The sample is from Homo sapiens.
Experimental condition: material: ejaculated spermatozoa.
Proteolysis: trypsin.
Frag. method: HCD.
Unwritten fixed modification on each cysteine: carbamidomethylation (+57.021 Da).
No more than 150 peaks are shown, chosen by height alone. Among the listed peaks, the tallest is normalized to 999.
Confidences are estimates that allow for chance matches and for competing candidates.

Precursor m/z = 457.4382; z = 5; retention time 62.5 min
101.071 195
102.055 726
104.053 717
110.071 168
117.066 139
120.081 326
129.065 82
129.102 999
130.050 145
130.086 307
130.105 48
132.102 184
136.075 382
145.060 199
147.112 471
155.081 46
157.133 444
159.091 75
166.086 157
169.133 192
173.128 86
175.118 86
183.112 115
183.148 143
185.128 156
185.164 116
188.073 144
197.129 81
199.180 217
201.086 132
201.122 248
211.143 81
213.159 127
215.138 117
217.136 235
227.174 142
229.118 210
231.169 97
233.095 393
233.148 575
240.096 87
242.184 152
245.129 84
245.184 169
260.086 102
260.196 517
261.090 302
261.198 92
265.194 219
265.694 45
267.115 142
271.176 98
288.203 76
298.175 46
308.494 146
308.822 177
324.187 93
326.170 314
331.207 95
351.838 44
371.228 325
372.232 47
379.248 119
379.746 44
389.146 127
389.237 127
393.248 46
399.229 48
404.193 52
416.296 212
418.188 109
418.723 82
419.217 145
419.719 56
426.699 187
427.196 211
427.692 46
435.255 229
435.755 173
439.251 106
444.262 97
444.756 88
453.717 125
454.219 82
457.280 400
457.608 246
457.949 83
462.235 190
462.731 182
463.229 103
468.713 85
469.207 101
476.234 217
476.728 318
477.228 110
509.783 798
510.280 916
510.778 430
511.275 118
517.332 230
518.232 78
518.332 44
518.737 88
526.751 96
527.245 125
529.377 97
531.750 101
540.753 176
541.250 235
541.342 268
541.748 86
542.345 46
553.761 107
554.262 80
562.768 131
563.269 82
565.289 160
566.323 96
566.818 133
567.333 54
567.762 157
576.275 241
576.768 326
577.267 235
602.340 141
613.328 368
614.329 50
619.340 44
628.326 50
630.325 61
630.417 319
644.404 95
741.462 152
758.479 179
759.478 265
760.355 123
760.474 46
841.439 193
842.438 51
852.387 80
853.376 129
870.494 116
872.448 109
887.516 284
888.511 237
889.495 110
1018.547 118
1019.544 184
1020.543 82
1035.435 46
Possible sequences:
1. SGN(+0.98)QHKAEVEAIMEQLKELK [90%]
2. SGNQ(+0.98)HKAEVEAIMEQLKELK [10%]
The doubt is over which residue is modified.
Chemical formula: C97H163N27O34S
Error: -1.3 ppm
Share of listed intensity explained: 43%
Bonds covered: 14 of 19
From protein: Outer dense fiber protein 2 (ODF2, Q5BJF6)
Location: 373-392
Precursor neutral mass: 2282.155 Da
Order not fixed by the main ion series: S1-G2, Q4-E8
Fragment matches (first sequence): immonium Q (101.07), immonium E (102.06), immonium M (104.05), immonium H (110.07), a2 (117.07), y1-H2O (129.10), y1-NH3 (130.09), y1-H2O M+1 (130.11), b2 (145.06), y1 (147.11), y2-H2O (242.18), b3 (260.09), y2 (260.20), y2 M+1 (261.20), y3-H2O (371.23), y3-H2O M+1 (372.23), internal MEQ (389.15), y3 (389.24), b8-H2O++ (418.19), b8++ (427.20), y7-H2O++ (435.26), y7-H2O++ M+1 (435.76), y7++ (444.26), b9++ (476.73), b9++ M+1 (477.23), y8++ (509.78), y8++ M+1 (510.28), y8++ M+2 (510.78), y8++ M+3 (511.28), y4 (517.33), y4 M+1 (518.33), b10++ (541.25), b10++ M+1 (541.75), y9++ (566.32), b11-H2O++ (567.76), b11++ (576.77), b11++ M+1 (577.27), y5 (630.42), y6 (758.48), b8 (853.38), y7-NH3 (870.49), y7 (887.52), y8 (1018.55)